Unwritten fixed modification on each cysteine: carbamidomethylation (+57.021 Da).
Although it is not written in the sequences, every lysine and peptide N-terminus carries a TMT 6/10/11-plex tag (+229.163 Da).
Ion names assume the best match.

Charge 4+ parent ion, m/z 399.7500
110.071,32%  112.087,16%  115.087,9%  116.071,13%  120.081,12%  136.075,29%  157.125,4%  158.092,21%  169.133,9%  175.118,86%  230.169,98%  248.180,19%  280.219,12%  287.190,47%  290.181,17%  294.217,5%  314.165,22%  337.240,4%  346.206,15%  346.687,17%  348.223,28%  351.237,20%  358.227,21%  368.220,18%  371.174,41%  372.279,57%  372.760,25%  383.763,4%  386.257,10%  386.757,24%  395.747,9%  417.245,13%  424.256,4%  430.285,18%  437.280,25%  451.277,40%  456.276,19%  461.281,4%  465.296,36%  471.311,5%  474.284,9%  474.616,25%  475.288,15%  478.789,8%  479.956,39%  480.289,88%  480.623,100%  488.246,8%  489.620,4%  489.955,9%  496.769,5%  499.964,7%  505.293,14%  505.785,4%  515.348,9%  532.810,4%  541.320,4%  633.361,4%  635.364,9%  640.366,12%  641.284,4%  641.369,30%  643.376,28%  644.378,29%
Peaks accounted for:
* 175.118 = y1
* 348.223 = y3^2
* 294.217 = b1^2
* 351.237 = b2^2
* 386.757 = b3^2
* 451.277 = b4^2
* 532.810 = b5^2
* 158.092 = y1-NH3
* 515.348 = y2-NH3
* 496.769 = y6-NH3^2
* 112.087 = immonium R-NH3
* 136.075 = immonium Y
* 230.169 = tag ion
Sequence: KNAEYKR
Chance of being right: 99%
Monoisotopic mass: 1594.9764 Da | Mass error: -3.4 ppm | Organism: Mus musculus | Observed mass: 1594.971 Da | Residues the ladder does not order: none

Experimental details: The specimen is from Mus musculus. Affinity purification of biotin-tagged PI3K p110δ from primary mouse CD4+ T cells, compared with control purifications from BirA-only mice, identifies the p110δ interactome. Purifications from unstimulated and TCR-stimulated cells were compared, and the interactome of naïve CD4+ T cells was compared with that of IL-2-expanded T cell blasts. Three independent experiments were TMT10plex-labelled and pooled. Experimental condition: material: CD4+ T cell blasts; extract: streptavidin affinity purification; mixed: p110δ-AviTag vs control pull-down, unstimulated vs TCR-stimulated. Enzymatic digestion was performed using trypsin. Fragment spectra were generated by HCD and measured on Q Exactive Plus.